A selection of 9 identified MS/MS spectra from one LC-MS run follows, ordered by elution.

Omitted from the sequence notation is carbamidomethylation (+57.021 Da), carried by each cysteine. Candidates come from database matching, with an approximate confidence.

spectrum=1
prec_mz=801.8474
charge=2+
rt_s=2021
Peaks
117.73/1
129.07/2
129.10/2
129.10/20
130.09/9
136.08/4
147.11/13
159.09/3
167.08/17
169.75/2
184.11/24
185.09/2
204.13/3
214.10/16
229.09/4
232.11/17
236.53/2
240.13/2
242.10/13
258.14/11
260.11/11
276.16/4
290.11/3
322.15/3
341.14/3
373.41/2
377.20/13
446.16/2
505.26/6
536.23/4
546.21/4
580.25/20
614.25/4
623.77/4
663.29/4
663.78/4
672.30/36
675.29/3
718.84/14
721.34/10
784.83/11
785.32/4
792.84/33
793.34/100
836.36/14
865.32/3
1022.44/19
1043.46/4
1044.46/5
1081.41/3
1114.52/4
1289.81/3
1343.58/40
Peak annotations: {"147.11": "y1 +K", "276.16": "y2 +E", "377.20": "y3 +T", "505.26": "y4 +Q", "721.34": "y6 +SE", "836.36": "y7 +D", "1022.44": "y8 +W", "580.25": "y9^2+ +H", "623.77": "y10^2+ +S", "1343.58": "y11 +P", "672.30": "y11^2+", "260.11": "b2 +QM", "129.10": "y1-18", "130.09": "y1-17", "258.14": "y2-18", "663.29": "y11-18^2+", "663.78": "y11-17^2+", "242.10": "b2-18", "865.32": "b7-17", "1081.41": "b9-17", "232.11": "a2", "792.84": "p-18^2+", "793.34": "p-17^2+", "167.08": "internal PS-18", "185.09": "internal PS", "159.09": "Imm-W"}
Proposed peptides:
* QMPSHWDSEQTEK | confident, 99%
Modified residues: none | Bond coverage: 10 of 12 | Measured neutral mass: 1601.680 Da

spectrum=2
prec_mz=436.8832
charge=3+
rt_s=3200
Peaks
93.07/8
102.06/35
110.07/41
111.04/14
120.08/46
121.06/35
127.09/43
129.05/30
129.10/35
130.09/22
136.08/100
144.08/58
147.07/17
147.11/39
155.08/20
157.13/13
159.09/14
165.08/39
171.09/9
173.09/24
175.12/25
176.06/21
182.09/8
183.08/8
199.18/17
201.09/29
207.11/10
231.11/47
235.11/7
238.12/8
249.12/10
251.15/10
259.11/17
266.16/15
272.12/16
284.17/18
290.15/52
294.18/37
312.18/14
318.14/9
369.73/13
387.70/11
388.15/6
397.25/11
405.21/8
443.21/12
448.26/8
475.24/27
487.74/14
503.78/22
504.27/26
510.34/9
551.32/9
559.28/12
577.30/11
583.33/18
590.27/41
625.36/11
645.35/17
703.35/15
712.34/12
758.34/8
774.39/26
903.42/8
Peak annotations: {"175.12": "y1 +R", "312.18": "y2 +H", "475.24": "y3 +Y", "238.12": "y3^2+", "590.27": "y4 +D", "703.35": "y5 +L", "774.39": "y6 +A", "387.70": "y6^2+", "903.42": "y7 +E", "487.74": "y8^2+ +A", "443.21": "y7-18^2+", "318.14": "b2-17", "272.12": "internal AEA", "102.06": "Imm-E", "110.07": "Imm-H", "136.08": "Imm-Y"}
Proposed peptides:
* [Carbamyl]-KYAEALDYHR | confident, 99%
Modified residues: carbamylation on the N-terminus | Bond coverage: 8 of 9 | Measured neutral mass: 1307.628 Da

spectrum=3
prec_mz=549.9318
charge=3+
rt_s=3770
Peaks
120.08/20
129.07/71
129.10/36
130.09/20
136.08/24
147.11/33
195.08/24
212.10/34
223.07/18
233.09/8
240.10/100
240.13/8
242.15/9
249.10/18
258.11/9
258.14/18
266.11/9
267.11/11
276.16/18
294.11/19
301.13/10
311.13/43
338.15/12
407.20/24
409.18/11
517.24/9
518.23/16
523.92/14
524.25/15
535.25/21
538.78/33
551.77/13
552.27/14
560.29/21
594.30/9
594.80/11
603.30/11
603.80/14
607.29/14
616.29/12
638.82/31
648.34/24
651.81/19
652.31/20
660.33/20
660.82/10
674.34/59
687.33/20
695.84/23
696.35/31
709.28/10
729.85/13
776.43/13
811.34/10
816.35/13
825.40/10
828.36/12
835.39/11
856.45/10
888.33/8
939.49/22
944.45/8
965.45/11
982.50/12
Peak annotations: {"147.11": "y1 +K", "276.16": "y2 +E", "407.20": "y3 +M", "535.25": "y4 +Q", "648.34": "y5 +L", "776.43": "y6 +K", "939.49": "y7 +Y", "538.78": "y8^2+ +H", "603.30": "y9^2+ +E", "638.82": "y10^2+ +A", "674.34": "y11^2+ +A", "709.28": "b6", "129.10": "y1-18", "130.09": "y1-17", "258.14": "y2-18", "517.24": "y4-18", "518.23": "y4-17", "594.30": "y9-18^2+", "729.85": "y12-17^2+", "338.15": "internal AEH", "409.18": "internal AAEH", "136.08": "Imm-Y", "594.80": "y9-18^2+ isotope", "603.80": "y9^2+ isotope"}
Proposed peptides:
* [Carbamyl]-EQAAEHYKLQMEK | confident, 99%
Modified residues: carbamylation on the N-terminus | Bond coverage: 11 of 12 | Measured neutral mass: 1646.774 Da

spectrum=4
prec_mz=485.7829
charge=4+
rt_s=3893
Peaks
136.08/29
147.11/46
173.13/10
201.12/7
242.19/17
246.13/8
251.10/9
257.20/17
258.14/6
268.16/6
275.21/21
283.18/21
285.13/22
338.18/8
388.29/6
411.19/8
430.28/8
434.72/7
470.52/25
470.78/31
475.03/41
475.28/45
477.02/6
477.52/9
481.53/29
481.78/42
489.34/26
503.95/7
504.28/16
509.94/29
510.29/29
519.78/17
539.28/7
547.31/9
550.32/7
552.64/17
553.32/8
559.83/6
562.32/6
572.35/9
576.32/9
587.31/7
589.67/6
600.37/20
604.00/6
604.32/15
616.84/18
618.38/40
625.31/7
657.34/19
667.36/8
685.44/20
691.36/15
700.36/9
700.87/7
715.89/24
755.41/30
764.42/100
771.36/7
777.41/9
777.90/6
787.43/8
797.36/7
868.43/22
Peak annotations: {"147.11": "y1 +K", "275.21": "y2 +K", "388.29": "y3 +I", "489.34": "y4 +T", "618.38": "y5 +E", "430.28": "y7^2+ +LK", "616.84": "y10^2+ +DEE", "667.36": "y11^2+ +T", "715.89": "y12^2+ +P", "764.42": "y13^2+ +P", "509.94": "y13^3+", "552.64": "y14^3+ +K", "600.37": "y5-18", "550.32": "y9-18^2+", "755.41": "y13-18^2+", "268.16": "b2-17", "257.20": "a2", "481.53": "p-17^4+", "242.19": "internal LK", "258.14": "internal KE", "411.19": "internal PPTD", "481.78": "p-17^4+ isotope"}
Proposed peptides:
* [Carbamyl]-LKKPPTDEELKETIKK | confident, 99%
Modified residues: carbamylation on the N-terminus | Bond coverage: 11 of 15 | Measured neutral mass: 1939.102 Da

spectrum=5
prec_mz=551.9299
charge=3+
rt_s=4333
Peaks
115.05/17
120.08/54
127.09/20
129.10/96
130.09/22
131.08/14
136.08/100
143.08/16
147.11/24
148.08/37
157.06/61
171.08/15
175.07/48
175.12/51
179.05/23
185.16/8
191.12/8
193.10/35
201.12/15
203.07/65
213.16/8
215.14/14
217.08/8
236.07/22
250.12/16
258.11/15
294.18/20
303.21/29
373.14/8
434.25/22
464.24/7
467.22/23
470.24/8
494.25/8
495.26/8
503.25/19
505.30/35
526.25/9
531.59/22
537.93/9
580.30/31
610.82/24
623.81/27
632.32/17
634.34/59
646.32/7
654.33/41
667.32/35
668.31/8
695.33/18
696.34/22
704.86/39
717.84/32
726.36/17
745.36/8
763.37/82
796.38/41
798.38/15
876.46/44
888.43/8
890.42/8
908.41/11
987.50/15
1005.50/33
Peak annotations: {"175.12": "y1 +R", "303.21": "y2 +K", "434.25": "y3 +M", "505.30": "y4 +A", "634.34": "y5 +E", "763.37": "y6 +E", "876.46": "y7 +I", "1005.50": "y8 +E", "503.25": "y8^2+", "610.82": "y10^2+ +SK", "654.33": "y11^2+ +S", "704.86": "y12^2+ +T", "470.24": "y12^3+", "745.36": "y6-18", "987.50": "y8-18", "494.25": "y8-18^2+", "696.34": "y12-17^2+"}
Proposed peptides:
* [Carbamyl]-SDTSSKEIEEAMKR | confident, 99%
Modified residues: carbamylation on the N-terminus | Bond coverage: 11 of 13 | Measured neutral mass: 1652.768 Da

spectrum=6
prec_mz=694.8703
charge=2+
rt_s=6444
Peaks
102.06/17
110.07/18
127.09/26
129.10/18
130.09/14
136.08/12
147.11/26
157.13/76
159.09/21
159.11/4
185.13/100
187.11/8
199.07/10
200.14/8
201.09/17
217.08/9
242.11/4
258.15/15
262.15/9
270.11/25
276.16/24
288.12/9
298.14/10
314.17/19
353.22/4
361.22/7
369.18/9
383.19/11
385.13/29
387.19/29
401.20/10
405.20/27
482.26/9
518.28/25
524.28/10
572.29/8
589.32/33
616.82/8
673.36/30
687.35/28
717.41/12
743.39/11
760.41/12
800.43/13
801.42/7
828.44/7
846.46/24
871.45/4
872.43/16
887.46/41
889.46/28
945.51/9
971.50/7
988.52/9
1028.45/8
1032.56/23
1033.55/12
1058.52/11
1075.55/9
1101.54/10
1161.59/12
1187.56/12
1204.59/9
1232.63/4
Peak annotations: {"147.11": "y1 +K", "276.16": "y2 +E", "405.20": "y3 +E", "518.28": "y4 +I", "589.32": "y5 +A", "717.41": "y6 +K", "846.46": "y7 +E", "945.51": "y8 +V", "1032.56": "y9 +S", "1161.59": "y10 +E", "1232.63": "y11 +A", "616.82": "y11^2+", "800.43": "b7", "871.45": "b8 +A", "130.09": "y1-17", "258.15": "y2-18", "387.19": "y3-18", "572.29": "y5-17", "828.44": "y7-18", "129.10": "a1", "200.14": "a2", "270.11": "internal AES-18", "288.12": "internal AES", "314.17": "internal AIE", "102.06": "Imm-E"}
Proposed peptides:
* [Carbamyl]-LAESVEKAIEEK | fairly confident, 90%
* LAESVEK[Carbamyl]AIEEK | doubtful, 5%
Localization is not certain.
Modified residues: carbamylation on the N-terminus | Bond coverage: 11 of 11 | Measured neutral mass: 1387.726 Da

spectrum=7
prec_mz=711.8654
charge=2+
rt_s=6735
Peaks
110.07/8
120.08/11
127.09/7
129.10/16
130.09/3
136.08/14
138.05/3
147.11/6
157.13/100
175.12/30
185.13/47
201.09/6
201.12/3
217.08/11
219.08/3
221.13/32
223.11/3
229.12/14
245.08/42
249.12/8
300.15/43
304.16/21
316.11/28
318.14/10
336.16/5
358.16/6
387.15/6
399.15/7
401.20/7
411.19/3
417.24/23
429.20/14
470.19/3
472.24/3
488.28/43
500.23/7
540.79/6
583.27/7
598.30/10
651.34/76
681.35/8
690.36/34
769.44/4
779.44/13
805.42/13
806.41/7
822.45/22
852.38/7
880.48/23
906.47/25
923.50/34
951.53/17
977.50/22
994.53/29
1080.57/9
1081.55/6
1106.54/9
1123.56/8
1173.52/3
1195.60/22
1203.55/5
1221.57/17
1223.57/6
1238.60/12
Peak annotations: {"175.12": "y1 +R", "304.16": "y2 +E", "417.24": "y3 +L", "488.28": "y4 +A", "651.34": "y5 +Y", "822.45": "y6 +K[Carbamyl]", "923.50": "y7 +T", "994.53": "y8 +A", "1238.60": "y10 +DE", "185.13": "b2 +AL", "300.15": "b3 +D", "429.20": "b4 +E", "500.23": "b5 +A", "805.42": "y6-17", "906.47": "y7-17", "977.50": "y8-17", "1106.54": "y9-17", "1221.57": "y10-17", "411.19": "b4-18", "583.27": "b6-18", "157.13": "a2", "401.20": "a4", "472.24": "a5", "201.09": "internal EA", "201.12": "internal LD-28", "217.08": "internal DE-28", "229.12": "internal LD", "245.08": "internal DE", "316.11": "internal DEA", "358.16": "internal LDE", "136.08": "Imm-Y"}
Proposed peptides:
* ALDEATK[Carbamyl]YALER | confident, 99%
Modified residues: carbamylation on K7 | Bond coverage: 10 of 11 | Measured neutral mass: 1421.716 Da

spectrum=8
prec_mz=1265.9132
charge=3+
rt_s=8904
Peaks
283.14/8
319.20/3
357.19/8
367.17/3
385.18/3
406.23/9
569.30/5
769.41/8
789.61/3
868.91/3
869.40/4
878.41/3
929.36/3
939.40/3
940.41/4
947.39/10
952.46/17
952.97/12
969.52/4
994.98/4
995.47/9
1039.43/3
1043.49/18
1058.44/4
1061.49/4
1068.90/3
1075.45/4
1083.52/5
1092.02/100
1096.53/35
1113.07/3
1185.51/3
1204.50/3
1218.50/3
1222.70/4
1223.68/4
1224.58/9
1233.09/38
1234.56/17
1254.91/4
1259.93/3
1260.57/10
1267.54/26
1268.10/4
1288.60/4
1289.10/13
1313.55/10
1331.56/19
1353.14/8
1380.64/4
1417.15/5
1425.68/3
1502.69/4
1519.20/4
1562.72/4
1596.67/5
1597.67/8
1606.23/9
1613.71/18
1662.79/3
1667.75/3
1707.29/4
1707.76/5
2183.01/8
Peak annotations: {"319.20": "y3 +ATK", "406.23": "y4 +S", "569.30": "y5 +Y", "769.41": "y7 +SL", "969.52": "y9 +SL", "1380.64": "y12 +NCH", "1667.75": "y14 +TW", "994.98": "y17^2+ +PHS", "1043.49": "y18^2+ +P", "2183.01": "y19 +P", "1092.02": "y19^2+", "1233.09": "y22^2+ +PGQ", "1662.79": "y29^2+", "385.18": "b6", "947.39": "b11", "1075.45": "b12 +Q", "1331.56": "b14 +QQ", "1613.71": "b17 +PGQ", "868.91": "y15-18^2+", "869.40": "y15-17^2+", "1083.52": "y19-17^2+", "1224.58": "y22-17^2+", "1288.60": "y23-17^2+", "367.17": "b6-18", "929.36": "b11-18", "1185.51": "b13-18", "1313.55": "b14-18", "1596.67": "b17-17", "357.19": "a6", "1259.93": "p-18^3+", "283.14": "internal QPG", "995.47": "y17^2+ isotope", "1289.10": "y23-17^2+ isotope", "1597.67": "b17-17 isotope"}
Proposed peptides:
* GGGGGVSDSSWQQQPGQPPPHSTWNCHSLSLYSATK | fairly confident, 90%
Modified residues: only the fixed ones | Bond coverage: 15 of 35 | Measured neutral mass: 3794.718 Da

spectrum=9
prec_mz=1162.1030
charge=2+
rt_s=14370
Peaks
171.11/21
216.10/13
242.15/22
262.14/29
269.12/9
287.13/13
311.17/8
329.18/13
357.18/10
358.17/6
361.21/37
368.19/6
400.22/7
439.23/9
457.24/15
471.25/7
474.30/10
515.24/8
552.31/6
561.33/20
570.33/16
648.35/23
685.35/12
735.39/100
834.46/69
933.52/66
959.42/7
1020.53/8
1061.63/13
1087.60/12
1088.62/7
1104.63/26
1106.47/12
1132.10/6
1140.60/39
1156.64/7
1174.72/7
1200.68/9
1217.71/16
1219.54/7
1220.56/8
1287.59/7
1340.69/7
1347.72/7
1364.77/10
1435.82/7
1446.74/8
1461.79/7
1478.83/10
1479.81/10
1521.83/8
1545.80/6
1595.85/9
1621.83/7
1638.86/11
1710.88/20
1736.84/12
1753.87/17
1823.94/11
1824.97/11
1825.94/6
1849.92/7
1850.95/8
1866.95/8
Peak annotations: {"262.14": "y2 +DK", "361.21": "y3 +V", "561.33": "y5 +SI", "648.35": "y6 +S", "735.39": "y7 +S", "834.46": "y8 +V", "933.52": "y9 +V", "1104.63": "y10 +K[Carbamyl]", "1217.71": "y11 +L", "1364.77": "y12 +F", "1478.83": "y13 +N", "1638.86": "y14 +C", "1753.87": "y15 +D", "1866.95": "y16 +L", "171.11": "b2 +AV", "242.15": "b3 +A", "329.18": "b4 +S", "457.24": "b5 +Q", "570.33": "b6 +L", "685.35": "b7 +D", "959.42": "b9 +CN", "1849.92": "b17", "1087.60": "y10-17", "1200.68": "y11-17", "1461.79": "y13-17", "1621.83": "y14-17", "1736.84": "y15-17", "311.17": "b4-18", "439.23": "b5-18", "552.31": "b6-18", "216.10": "internal SQ", "269.12": "internal ASQ-18", "287.13": "internal ASQ", "357.18": "internal QLD", "400.22": "internal ASQL"}
Proposed peptides:
* AVASQLDCNFLK[Carbamyl]VVSSSIVDK | confident, 99%
Modified residues: carbamylation on K12 | Bond coverage: 18 of 20 | Measured neutral mass: 2322.191 Da

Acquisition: Source organism: Homo sapiens. Sample details: strain: LoVo. Digestion enzyme: trypsin. Method used for fragmentation: HCD.